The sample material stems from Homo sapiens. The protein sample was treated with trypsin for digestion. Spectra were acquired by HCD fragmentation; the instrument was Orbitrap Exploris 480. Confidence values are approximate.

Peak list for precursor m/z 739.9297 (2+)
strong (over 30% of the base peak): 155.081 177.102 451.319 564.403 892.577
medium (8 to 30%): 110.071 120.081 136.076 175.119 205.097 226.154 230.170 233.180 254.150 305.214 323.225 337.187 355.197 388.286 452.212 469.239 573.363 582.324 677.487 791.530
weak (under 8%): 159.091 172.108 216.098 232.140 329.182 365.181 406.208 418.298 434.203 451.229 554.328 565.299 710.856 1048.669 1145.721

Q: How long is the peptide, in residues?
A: 11 residues.

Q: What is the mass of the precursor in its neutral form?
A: That works out to 1477.845 Da: (m/z − 1.00728) × 2.

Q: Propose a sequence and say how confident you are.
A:
1. GFEPGVTNILK[TMTpro] (high)

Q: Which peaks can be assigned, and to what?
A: 120.081 [imm F] | 155.081 [internal PG] | 177.102 [a2] | 205.097 [b2] | 216.098 [internal TN] | 254.150 [internal PGV] | 305.214 [cleaved tag] | 329.182 [internal TNI] | 355.197 [internal PGVT] | 451.319 [y1] | 469.239 [internal PGVTN] | 564.403 [y2] | 573.363 [y8++] | 582.324 [internal PGVTNI] | 677.487 [y3] | 791.530 [y4] | 892.577 [y5] | 1048.669 [y7] | 1145.721 [y8]